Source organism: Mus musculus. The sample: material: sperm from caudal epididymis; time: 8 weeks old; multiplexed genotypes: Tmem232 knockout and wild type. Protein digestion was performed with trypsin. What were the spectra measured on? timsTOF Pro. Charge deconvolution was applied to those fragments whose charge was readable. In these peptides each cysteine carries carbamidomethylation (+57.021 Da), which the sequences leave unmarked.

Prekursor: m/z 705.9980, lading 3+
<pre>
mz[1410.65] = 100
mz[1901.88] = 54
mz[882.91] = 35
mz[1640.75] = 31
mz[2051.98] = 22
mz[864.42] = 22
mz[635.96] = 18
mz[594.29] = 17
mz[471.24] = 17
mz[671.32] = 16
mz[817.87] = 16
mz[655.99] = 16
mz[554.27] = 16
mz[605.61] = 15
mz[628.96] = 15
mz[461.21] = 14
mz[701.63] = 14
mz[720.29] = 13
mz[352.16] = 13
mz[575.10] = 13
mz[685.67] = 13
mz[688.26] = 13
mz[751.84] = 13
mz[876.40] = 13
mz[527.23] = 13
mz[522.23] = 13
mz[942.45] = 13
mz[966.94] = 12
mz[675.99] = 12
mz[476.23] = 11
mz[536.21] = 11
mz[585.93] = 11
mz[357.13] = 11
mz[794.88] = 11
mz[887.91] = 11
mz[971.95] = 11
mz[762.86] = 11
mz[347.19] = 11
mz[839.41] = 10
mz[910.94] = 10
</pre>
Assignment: DVHLEM[Oxidation]EEIRKEDEAEK - strong, 90%
Formula: C87H142N24O35S; Calculated mass: 2114.9790 Da; Explained intensity: 32%; Bond coverage: 6 of 16; Source protein: Solute carrier family 2, facilitated glucose transporter member 5 (Slc2a5, Q9WV38); Location: 241-257; Residues whose order the peaks leave open: D1-V2, L4-E5, M6-K11, E12-D13, A15-K17
Fragment matches:
1901.88: y15+
882.91: y14++
1640.75: b13+
594.29: b5+
817.87: y13-NH3++
720.29: y6+
352.16: b3+
876.40: b14-H2O++
942.45: y15-H2O++
476.23: y4+
347.19: y3+